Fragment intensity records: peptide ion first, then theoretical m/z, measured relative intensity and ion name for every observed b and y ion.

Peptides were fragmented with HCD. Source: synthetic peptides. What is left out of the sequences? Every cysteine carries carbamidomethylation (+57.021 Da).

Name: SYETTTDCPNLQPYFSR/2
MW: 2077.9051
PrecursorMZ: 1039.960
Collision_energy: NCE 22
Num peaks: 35
175.119 3 y1
251.103 5 b2
262.151 11 y2
380.145 4 b3
409.219 8 y3
481.193 5 b4
561.291 1 y9^2
572.283 2 y4
582.241 3 b5
641.306 1 y10^2
669.336 100 y5
683.288 2 b6
749.343 1 y12^2
797.394 22 y6
798.315 4 b7
799.867 3 y13^2
850.391 7 y14^2
910.478 4 y7
914.912 4 y15^2
958.346 10 b8
996.444 1 y16^2
1024.521 2 y8
1055.399 1 b9
1121.574 28 y9
1169.442 1 b10
1281.604 13 y10
1396.631 10 y11
1410.584 21 b12
1497.679 9 y12
1598.727 4 y13
1670.700 1 b14
1699.774 2 y14
1817.769 2 b15
1828.817 1 y15
1904.801 1 b16

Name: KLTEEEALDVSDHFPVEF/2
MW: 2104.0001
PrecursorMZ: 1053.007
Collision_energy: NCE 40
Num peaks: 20
166.086 45 y1
242.186 61 b2
295.129 37 y2
343.234 42 b3
394.197 12 y3
472.277 25 b4
491.250 100 y4
596.269 5 y10^2
601.319 33 b5
638.318 33 y5
730.362 44 b6
734.352 20 b13^2
775.377 9 y6
801.399 63 b7
914.483 43 b8
977.436 6 y8
1029.510 92 b9
1128.578 24 b10
1215.610 6 b11
1330.637 42 b12

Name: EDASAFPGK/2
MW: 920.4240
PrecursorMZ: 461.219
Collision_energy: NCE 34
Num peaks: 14
147.113 8 y1
204.134 16 y2
224.631 1 y4^2
245.077 8 b2
301.187 100 y3
303.666 1 y6^2
316.114 1 b3
403.146 1 b4
448.255 20 y4
474.183 1 b5
519.293 9 y5
606.325 14 y6
677.362 6 y7
792.389 2 y8

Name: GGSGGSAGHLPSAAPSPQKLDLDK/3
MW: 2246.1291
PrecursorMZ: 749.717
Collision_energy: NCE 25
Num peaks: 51
115.050 2 b2
147.113 14 y1
202.082 5 b3
259.104 3 b4
262.140 9 y2
316.125 4 b5
375.224 21 y3
391.183 1 b10^2
403.157 3 b6
439.709 2 b11^2
474.194 4 b7
478.774 37 y8^2
483.225 3 b12^2
490.251 5 y4
518.744 18 b13^2
522.290 4 y9^2
554.263 29 b14^2
570.817 100 y10^2
602.789 6 b15^2
603.335 4 y5
606.335 18 y11^2
641.854 4 y12^2
646.305 7 b16^2
668.275 10 b9
685.370 1 y13^2
733.896 30 y14^2
758.861 2 b18^2
781.359 21 b10
790.438 12 y15^2
822.908 2 b19^2
858.968 8 y16^2
859.488 8 y7
879.450 4 b20^2
887.478 18 y17^2
922.997 10 y18^2
936.964 13 b21^2
956.541 18 y8
965.444 2 b12
966.513 5 y19^2
993.506 4 b22^2
995.024 8 y20^2
1023.534 6 y21^2
1036.481 8 b13
1043.573 7 y9
1051.019 11 b23^2
1067.050 2 y22^2
1107.518 31 b14
1140.626 35 y10
1211.663 2 y11
1291.603 4 b16
1466.785 4 y14

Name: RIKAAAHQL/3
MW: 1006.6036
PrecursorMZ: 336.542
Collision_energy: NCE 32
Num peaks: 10
132.102 48 y1
235.166 59 b4^2
260.160 13 y2
270.192 91 b2
374.732 100 b7^2
397.219 25 y3
398.287 86 b3
469.325 15 b4
539.294 15 y5
611.399 43 b6

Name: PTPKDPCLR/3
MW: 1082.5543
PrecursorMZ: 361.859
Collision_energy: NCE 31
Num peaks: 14
175.119 9 y1
199.108 8 b2
212.631 1 b4^2
270.145 2 b5^2
273.147 6 y4^2
288.203 4 y2
394.708 5 y6^2
443.234 11 y7^2
448.234 10 y3
493.758 2 y8^2
545.286 100 y4
660.313 21 y5
788.408 11 y6
885.461 1 y7

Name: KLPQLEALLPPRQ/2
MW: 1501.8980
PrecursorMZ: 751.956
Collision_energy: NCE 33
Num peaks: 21
147.076 34 y1
242.186 8 b2
303.178 2 y2
400.230 6 y3
467.298 2 b4
497.283 100 y4
580.382 2 b5
610.367 25 y5
631.367 46 y11^2
678.922 1 b12^2
687.909 4 y12^2
723.451 19 y6
780.461 2 b7
794.488 24 y7
893.545 3 b8
923.531 25 y8
1006.630 6 b9
1036.615 25 y9
1164.674 5 y10
1261.726 30 y11
1374.810 3 y12

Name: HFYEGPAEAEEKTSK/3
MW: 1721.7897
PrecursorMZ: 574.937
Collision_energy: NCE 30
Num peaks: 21
147.113 45 y1
234.145 10 y2
285.135 39 b2
366.161 31 b6^2
396.709 37 y7^2
401.680 16 b7^2
448.198 11 b3
461.230 27 y8^2
466.201 23 b8^2
545.275 27 y10^2
573.786 36 y11^2
577.241 20 b4
592.330 33 y5
634.262 100 b5
719.838 60 y13^2
721.373 40 y6
792.410 64 y7
802.352 51 b7
921.452 37 y8
931.394 22 b8
992.490 15 y9